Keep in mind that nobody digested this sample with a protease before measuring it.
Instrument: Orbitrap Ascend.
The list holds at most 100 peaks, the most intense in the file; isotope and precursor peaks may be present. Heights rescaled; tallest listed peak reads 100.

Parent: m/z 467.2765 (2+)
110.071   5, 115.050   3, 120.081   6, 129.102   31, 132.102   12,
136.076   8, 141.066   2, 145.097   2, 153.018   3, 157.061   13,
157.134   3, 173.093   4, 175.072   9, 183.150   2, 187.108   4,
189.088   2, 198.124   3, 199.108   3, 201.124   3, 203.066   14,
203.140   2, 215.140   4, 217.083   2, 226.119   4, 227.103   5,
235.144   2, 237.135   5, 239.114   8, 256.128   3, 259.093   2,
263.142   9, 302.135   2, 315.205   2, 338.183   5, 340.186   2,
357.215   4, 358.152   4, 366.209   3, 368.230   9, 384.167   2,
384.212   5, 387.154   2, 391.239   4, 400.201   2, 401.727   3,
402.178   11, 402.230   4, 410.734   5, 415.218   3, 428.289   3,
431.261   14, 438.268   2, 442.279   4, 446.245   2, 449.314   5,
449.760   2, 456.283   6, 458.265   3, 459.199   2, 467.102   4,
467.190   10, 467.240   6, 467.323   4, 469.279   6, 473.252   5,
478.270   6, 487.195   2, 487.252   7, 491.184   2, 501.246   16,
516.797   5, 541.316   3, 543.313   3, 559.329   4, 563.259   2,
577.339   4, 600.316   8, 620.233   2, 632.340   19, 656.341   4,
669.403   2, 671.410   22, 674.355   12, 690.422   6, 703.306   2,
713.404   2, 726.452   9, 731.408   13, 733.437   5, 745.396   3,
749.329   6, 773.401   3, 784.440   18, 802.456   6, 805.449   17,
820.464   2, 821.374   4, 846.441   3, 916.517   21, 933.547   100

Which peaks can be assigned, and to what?
y1: 132.102
y2: 263.142
y3: 391.239
y4: 478.270
y5: 577.339
y6: 690.422
y7: 805.449
b3: 357.215
b4: 456.283
b5: 543.313
b6: 671.410
b7: 802.456
b7^2: 401.727
y5-H2O: 559.329
b2-H2O: 226.119
b2-NH3: 227.103
b3-NH3: 340.186
b4-H2O: 438.268
b7-H2O: 784.440
a4: 428.289
prec-H2O^2: 458.265
prec: 933.547
int(VSK): 315.205
int(DLVS): 415.218
int(VSKM): 446.245

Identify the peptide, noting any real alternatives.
{"KDLVSKML": 0.99}

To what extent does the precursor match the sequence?
Calculated m/z 467.2755 implies an error of +2.1 ppm.